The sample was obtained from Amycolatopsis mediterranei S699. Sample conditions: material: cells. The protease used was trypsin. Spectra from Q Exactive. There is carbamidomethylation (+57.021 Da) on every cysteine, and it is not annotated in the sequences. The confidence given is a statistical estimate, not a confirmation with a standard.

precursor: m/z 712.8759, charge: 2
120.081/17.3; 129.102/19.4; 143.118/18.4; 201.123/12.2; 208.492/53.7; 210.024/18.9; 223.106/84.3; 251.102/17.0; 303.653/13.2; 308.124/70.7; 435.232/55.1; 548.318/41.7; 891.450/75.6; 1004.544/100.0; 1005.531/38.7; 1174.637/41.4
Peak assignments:
ion	m/z
a2	223.106
b2	251.102
b3	308.124
y3	435.232
y4	548.318
y7	891.450
y8	1004.544
y10	1174.637
Peptide candidates:
1) SYGIIDEVLPYR	99%
PTMs: none | Chemical formula: C66H101N15O20 | Precursor error: +1.8 ppm | Matched intensity: 72% | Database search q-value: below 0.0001 | Source protein: ATP-dependent Clp protease proteolytic subunit (clpP, A0A9R0UC39) | Species: Amycolatopsis mediterranei